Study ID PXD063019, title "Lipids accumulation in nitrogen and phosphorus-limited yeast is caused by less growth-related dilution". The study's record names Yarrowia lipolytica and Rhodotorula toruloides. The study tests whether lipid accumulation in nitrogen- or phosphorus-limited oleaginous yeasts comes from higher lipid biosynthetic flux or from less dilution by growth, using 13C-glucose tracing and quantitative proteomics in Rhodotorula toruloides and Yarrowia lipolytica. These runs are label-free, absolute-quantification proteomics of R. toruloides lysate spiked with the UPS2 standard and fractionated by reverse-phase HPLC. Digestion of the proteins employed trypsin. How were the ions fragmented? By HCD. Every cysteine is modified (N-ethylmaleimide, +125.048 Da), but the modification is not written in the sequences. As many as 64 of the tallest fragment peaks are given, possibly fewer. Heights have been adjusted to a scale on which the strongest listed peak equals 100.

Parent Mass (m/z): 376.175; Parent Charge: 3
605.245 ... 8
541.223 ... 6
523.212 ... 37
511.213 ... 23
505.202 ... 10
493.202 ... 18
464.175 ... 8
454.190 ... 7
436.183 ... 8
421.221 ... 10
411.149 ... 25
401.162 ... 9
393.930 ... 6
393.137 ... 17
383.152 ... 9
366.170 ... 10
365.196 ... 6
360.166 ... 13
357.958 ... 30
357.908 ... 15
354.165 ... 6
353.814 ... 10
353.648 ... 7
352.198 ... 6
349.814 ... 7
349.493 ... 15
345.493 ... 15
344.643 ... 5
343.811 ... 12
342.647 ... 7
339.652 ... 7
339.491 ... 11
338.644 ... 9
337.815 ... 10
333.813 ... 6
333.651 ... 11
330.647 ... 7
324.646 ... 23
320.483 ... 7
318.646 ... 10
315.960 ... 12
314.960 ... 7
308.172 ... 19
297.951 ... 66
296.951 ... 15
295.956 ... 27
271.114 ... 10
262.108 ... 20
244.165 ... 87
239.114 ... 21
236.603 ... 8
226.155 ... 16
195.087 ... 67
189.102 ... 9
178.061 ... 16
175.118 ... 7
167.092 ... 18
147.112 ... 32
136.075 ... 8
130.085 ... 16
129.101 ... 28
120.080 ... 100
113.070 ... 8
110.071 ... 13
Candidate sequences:
- THLSFSADPK plus an aluminium ion in place of three protons (+23.958 Da), site not determined (90%)
Neutral mass: 1125.503 Da
Ion assignments:
605.245 ... 8 "?"
541.223 ... 6 "y5"
523.212 ... 37 "y5-H2O"
511.213 ... 23 "?"
505.202 ... 10 "?"
493.202 ... 18 "?"
464.175 ... 8 "?"
454.190 ... 7 "y4"
436.183 ... 8 "y4-H2O"
421.221 ... 10 "b4-H2O"
411.149 ... 25 "?"
401.162 ... 9 "?"
393.930 ... 6 "?"
393.137 ... 17 "?"
383.152 ... 9 "y3"
366.170 ... 10 "?"
365.196 ... 6 "?"
360.166 ... 13 "?"
357.958 ... 30 "?"
357.908 ... 15 "?"
354.165 ... 6 "?"
353.814 ... 10 "?"
353.648 ... 7 "?"
352.198 ... 6 "b3"
349.814 ... 7 "?"
349.493 ... 15 "?"
345.493 ... 15 "?"
344.643 ... 5 "y6^2"
343.811 ... 12 "?"
342.647 ... 7 "?"
339.652 ... 7 "?"
339.491 ... 11 "?"
338.644 ... 9 "?"
337.815 ... 10 "?"
333.813 ... 6 "?"
333.651 ... 11 "?"
330.647 ... 7 "?"
324.646 ... 23 "?"
320.483 ... 7 "?"
318.646 ... 10 "?"
315.960 ... 12 "?"
314.960 ... 7 "?"
308.172 ... 19 "?"
297.951 ... 66 "?"
296.951 ... 15 "?"
295.956 ... 27 "?"
271.114 ... 10 "y5^2"
262.108 ... 20 "y5-H2O^2"
244.165 ... 87 "y2"
239.114 ... 21 "b2"
236.603 ... 8 "?"
226.155 ... 16 "y2-H2O"
195.087 ... 67 "?"
189.102 ... 9 "?"
178.061 ... 16 "?"
175.118 ... 7 "?"
167.092 ... 18 "?"
147.112 ... 32 "y1"
136.075 ... 8 "?"
130.085 ... 16 "y1-NH3"
129.101 ... 28 "y1-H2O"
120.080 ... 100 "F immonium"
113.070 ... 8 "?"
110.071 ... 13 "H immonium"